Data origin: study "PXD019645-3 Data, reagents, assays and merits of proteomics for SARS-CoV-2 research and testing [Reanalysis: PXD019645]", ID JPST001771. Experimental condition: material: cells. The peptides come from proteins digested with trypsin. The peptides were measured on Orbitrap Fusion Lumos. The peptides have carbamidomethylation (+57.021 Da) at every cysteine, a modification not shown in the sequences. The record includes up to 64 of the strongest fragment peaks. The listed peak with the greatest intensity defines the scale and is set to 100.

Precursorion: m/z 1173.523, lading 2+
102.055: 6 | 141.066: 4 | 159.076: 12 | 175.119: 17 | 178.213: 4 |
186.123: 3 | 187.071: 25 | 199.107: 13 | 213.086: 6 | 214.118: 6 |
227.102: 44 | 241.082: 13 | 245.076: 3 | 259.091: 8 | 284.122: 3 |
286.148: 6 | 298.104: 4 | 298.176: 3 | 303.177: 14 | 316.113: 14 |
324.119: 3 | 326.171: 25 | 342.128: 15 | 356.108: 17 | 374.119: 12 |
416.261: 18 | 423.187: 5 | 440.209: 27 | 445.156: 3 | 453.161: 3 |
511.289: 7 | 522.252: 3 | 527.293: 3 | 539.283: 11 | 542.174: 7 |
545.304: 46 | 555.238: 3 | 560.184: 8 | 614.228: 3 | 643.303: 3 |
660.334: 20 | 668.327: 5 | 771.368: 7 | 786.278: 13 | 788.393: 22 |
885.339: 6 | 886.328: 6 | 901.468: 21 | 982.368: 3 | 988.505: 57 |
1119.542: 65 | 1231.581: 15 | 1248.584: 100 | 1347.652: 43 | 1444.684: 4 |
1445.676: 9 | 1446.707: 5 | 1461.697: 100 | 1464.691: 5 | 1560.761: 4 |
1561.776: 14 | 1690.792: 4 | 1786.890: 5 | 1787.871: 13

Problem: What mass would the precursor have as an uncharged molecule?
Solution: 2345.031 Da = 2 × (m/z − 1.00728).

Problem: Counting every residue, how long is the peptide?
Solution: The peptide has 20 residues.

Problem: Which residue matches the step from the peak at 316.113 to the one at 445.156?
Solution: Observed difference: 129.043. Matching residue: glutamate (E). Residue mass: 129.043.

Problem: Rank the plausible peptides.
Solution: GEEEDPEVNVEMSLQDEIQR
ID confidence: 99%

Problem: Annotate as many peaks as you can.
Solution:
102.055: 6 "immonium E" | 141.066: 4 "none" | 159.076: 12 "a2" | 175.119: 17 "y1" | 178.213: 4 "none" |
186.123: 3 "internal VN-CO" | 187.071: 25 "b2" | 199.107: 13 "internal PE-CO" | 213.086: 6 "internal DP" | 214.118: 6 "internal VN" |
227.102: 44 "internal PE" | 241.082: 13 "internal EE-H2O" | 245.076: 3 "internal ED" | 259.091: 8 "internal EE" | 284.122: 3 "none" |
286.148: 6 "y2-NH3" | 298.104: 4 "b3-H2O" | 298.176: 3 "none" | 303.177: 14 "y2" | 316.113: 14 "b3" |
324.119: 3 "internal EDP-H2O" | 326.171: 25 "internal PEV" | 342.128: 15 "internal EDP" | 356.108: 17 "internal EED-H2O" | 374.119: 12 "internal EED" |
416.261: 18 "y3" | 423.187: 5 "none" | 440.209: 27 "none" | 445.156: 3 "b4" | 453.161: 3 "none" |
511.289: 7 "none" | 522.252: 3 "none" | 527.293: 3 "y4-H2O" | 539.283: 11 "internal PEVNV" | 542.174: 7 "b5-H2O" |
545.304: 46 "y4" | 555.238: 3 "none" | 560.184: 8 "b5" | 614.228: 3 "none" | 643.303: 3 "y5-NH3" |
660.334: 20 "y5" | 668.327: 5 "internal PEVNVE" | 771.368: 7 "y6-NH3" | 786.278: 13 "b7" | 788.393: 22 "y6" |
885.339: 6 "b8" | 886.328: 6 "none" | 901.468: 21 "y7" | 982.368: 3 "b9-NH3" | 988.505: 57 "y8" |
1119.542: 65 "y9" | 1231.581: 15 "none" | 1248.584: 100 "y10" | 1347.652: 43 "y11" | 1444.684: 4 "y12-NH3" |
1445.676: 9 "none" | 1446.707: 5 "none" | 1461.697: 100 "y12" | 1464.691: 5 "none" | 1560.761: 4 "y13" |
1561.776: 14 "none" | 1690.792: 4 "none" | 1786.890: 5 "none" | 1787.871: 13 "none"

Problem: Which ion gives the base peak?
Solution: m/z 1461.697 = y12; the last 12 residues (NVEMSLQDEIQR), charge 1+.

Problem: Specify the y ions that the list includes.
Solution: y1, y2, y3, y4, y5, y6, y7, y8, y9, y10, y11, y12 and y13.